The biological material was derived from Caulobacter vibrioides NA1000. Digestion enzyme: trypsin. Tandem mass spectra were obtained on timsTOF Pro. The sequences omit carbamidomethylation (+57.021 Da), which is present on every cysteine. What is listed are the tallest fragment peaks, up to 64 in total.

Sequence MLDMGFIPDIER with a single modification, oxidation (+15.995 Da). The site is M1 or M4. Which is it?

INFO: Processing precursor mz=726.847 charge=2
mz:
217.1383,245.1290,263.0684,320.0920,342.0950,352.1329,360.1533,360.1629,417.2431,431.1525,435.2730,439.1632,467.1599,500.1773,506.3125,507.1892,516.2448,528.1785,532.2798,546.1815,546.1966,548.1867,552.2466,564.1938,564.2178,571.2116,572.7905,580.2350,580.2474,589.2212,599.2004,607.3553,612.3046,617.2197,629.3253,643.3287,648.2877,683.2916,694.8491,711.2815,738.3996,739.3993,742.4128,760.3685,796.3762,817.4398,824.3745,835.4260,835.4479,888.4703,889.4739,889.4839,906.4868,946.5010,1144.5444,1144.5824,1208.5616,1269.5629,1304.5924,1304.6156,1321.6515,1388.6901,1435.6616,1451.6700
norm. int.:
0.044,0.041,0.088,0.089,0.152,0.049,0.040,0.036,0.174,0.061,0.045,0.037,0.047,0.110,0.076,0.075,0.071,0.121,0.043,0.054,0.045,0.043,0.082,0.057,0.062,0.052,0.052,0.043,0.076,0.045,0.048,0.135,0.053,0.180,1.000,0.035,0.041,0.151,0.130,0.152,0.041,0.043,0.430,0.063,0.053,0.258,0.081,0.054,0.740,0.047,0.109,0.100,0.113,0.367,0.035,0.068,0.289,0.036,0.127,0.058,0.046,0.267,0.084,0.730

A modification at M4 accounts for b2 at 245.1290, y10 at 1208.5616 and y11 at 1321.6515, whereas one at M1 does not. The peptide is MLDM(+15.99)GFIPDIER; the site is M4.

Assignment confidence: high, 99%
Ions assigned: 629.3253 y5; 742.4128 y6; 946.5010 y8; 1208.5616 y10; 417.2431 y3; 711.2815 b6; 683.2916 a6; 694.8491 precursor-64(2+); 889.4739 y7; 320.0920 internal DM(+15.99)G; 824.3745 b7; 507.1892 b4; 760.3685 b7-64; 564.2178 b5; 1304.6156 y11-17; 612.3046 y5-17; 796.3762 a7; 352.1329 internal M(+15.99)GF; 467.1599 internal DM(+15.99)GF; 1321.6515 y11; 546.1966 b5-18; 217.1383 a2; 532.2798 y4; 245.1290 b2; 360.1629 b3